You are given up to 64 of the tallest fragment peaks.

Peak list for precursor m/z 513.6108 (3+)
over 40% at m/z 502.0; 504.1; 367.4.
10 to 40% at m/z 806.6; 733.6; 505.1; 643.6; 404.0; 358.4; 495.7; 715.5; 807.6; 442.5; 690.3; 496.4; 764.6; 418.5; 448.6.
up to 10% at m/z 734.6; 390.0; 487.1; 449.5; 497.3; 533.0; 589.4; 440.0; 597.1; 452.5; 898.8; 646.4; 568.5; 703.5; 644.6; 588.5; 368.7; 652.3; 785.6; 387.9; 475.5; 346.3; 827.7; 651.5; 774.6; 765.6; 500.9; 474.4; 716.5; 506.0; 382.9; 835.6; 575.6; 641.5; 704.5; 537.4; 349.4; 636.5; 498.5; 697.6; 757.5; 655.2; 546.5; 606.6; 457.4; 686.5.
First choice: KTGGISVYPSTSSVR, 99%
Modified residues: none; Formula: C66H111N19O23; Theoretical neutral mass: 1537.8100 Da; Precursor error: +0.4 ppm; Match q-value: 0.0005
Assignments: 358.4 = y7-H2O++, 367.4 = y7++, 404.0 = b8++, 448.6 = y4 or y8++, 457.4 = b5, 636.5 = y6, 643.6 = b7, 644.6 = b7 iso1, 715.5 = y7-H2O, 716.5 = y7-H2O iso1, 733.6 = y7, 734.6 = y7 iso1, 806.6 = b8, 807.6 = b8 iso1

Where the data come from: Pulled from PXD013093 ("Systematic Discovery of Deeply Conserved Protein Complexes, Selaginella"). Species sampled: Selaginella moellendorffii. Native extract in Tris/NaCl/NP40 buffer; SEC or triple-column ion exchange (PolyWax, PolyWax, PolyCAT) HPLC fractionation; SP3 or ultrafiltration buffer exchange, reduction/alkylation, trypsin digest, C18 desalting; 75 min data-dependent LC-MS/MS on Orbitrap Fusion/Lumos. Conditions of this sample: run type: fraction series; material: green tissue; extract: native protein extract, size exclusion chromatography; fraction: SEC fraction 23. Digestion was done with trypsin. Measured on Orbitrap Fusion Lumos. Expect fragment mass errors of up to 0.5 m/z.